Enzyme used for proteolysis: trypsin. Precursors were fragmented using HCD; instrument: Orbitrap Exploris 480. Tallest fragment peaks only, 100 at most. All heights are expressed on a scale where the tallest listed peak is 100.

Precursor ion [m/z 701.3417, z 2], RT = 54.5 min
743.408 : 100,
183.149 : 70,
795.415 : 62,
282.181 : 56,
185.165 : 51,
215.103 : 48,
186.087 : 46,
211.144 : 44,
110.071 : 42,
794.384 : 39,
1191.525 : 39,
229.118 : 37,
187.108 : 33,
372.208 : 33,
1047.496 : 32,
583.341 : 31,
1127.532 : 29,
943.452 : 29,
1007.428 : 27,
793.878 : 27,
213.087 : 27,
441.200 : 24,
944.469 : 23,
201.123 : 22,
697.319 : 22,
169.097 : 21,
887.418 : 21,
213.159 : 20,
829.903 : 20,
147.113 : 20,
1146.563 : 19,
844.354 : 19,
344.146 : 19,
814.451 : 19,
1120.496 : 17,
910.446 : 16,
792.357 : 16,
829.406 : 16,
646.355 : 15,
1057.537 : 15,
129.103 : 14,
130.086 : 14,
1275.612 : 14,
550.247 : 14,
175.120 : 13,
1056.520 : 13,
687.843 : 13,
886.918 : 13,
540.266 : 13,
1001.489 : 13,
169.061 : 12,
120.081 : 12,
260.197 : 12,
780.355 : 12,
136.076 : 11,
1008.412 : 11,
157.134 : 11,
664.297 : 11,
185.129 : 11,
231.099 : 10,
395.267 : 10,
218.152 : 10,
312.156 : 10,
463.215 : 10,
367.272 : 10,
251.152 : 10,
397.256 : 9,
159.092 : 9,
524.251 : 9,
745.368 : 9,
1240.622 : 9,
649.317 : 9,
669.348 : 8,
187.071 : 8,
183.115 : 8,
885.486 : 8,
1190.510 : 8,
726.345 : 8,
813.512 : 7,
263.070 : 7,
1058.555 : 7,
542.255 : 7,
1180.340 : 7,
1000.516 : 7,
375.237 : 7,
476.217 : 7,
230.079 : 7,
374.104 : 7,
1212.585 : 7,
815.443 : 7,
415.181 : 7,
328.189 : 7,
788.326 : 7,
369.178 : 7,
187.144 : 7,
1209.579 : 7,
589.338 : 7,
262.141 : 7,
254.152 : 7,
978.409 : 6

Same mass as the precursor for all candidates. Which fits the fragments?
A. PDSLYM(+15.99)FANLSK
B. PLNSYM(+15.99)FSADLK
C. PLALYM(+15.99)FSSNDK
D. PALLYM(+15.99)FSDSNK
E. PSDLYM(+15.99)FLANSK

C, PLALYM(+15.99)FSSNDK.

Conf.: very strong
Identified fragments: 183.15 (a2) | 282.18 (b3) | 211.14 (b2) | 1191.53 (y10) | 1127.53 (y10-CH4SO) | 1007.43 (y8) | 697.32 (y6) | 147.11 (y1) | 844.35 (y7) | 1120.50 (y9) | 129.10 (y1-H2O) | 130.09 (y1-NH3) | 550.25 (y5) | 120.08 (imm(F)) | 780.36 (y7-CH4SO) | 136.08 (imm(Y)) | 395.27 (b4) | 463.22 (y4) | 367.27 (a4) | 1240.62 (y11-CH4SO) | 262.14 (y2)